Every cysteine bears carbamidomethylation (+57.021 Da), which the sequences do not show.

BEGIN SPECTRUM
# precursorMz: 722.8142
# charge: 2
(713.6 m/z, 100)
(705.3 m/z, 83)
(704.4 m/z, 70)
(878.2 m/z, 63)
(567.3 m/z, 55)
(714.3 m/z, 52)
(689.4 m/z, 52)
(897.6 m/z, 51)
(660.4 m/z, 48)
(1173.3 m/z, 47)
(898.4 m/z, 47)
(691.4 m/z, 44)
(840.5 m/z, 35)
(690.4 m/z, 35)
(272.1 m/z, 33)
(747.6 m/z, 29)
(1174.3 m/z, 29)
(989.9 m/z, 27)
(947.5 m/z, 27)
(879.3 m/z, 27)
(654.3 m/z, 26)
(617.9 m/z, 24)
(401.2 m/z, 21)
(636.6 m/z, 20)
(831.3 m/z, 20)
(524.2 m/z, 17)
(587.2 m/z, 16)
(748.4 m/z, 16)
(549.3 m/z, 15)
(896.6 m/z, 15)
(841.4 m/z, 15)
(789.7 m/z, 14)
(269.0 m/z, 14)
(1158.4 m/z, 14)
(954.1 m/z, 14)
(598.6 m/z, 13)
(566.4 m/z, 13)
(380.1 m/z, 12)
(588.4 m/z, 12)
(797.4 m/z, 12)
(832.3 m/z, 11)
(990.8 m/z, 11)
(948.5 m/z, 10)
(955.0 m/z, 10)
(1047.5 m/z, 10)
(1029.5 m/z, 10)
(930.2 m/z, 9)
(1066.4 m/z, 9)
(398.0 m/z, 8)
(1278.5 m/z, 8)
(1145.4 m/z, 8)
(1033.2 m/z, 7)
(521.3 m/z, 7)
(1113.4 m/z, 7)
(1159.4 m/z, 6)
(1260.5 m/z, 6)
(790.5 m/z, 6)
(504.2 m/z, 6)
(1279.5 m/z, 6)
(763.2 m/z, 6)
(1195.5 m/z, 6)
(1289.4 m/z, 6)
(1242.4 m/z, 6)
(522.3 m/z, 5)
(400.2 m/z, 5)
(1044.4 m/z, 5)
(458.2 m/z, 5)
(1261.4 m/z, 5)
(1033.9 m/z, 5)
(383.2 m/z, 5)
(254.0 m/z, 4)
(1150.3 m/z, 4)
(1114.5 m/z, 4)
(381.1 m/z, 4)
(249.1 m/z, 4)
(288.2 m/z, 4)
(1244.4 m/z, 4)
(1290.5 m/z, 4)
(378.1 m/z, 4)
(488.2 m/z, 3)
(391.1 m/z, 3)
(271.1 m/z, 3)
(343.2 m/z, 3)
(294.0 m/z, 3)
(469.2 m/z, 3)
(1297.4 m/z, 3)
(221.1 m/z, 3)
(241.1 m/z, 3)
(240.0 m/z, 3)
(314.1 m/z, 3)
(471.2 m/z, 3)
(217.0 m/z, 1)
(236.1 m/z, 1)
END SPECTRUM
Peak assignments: y_2 +SR[Label:13C(6)15N(4)] at 272.1, y_3 +E at 401.2, y_4 +R[Label:13C(6)15N(4)] at 567.3, y_8 at 1047.5, y_8²⁺ at 524.2, y_10²⁺ +ME at 654.3, b_2 +HM at 269.0, b_3 +E at 398.0, b_6 +MYA at 763.2, b_7 +D at 878.2, b_8 +R[Label:13C(6)15N(4)] at 1044.4, b_9 +E at 1173.3, b_9²⁺ at 587.2, b_10 +S at 1260.5, y_2-H2O at 254.0, y_3-H2O at 383.2, y_4-H2O at 549.3, y_8-H2O at 1029.5, y_9-H2O at 1158.4, y_10-H2O at 1289.4, b_3-H2O at 380.1, b_10-H2O at 1242.4, a_2 at 241.1, a_9 at 1145.4, parent-H2O²⁺ at 713.6, b_3-H2O M+1 at 381.1, b_7 M+1 at 879.3, b_9 M+1 at 1174.3, b_10 M+1 at 1261.4
Best match: HMEMYADR[Label:13C(6)15N(4)]ESR[Label:13C(6)15N(4)] [99%]
PTMs: a heavy SILAC label on R8 and a heavy SILAC label on R11; Calculated mass: 1443.6138 Da; Mass error: +0.0 ppm; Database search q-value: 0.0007; From protein: Acetyl-CoA carboxylase 1 (ACACA, Q13085); Location: 2104-2114; Measured neutral mass: 1443.614 Da; Stretches of unproven order: M4-A6

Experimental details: The specimen is from Homo sapiens. SILAC-labelled 293T cells transfected with tagged constructs; streptavidin affinity purification; pooled samples on SDS-PAGE, in-gel trypsin digestion; nanoLC C18 reversed phase, Orbitrap Velos Pro, data-dependent Top20 CID. Conditions of this sample: strain: 293T; material: cell lysate; extract: streptavidin affinity purification. Proteins were digested with trypsin. The instrument used was LTQ Orbitrap Velos. MS2 resolution: low (0.5 m/z tolerance).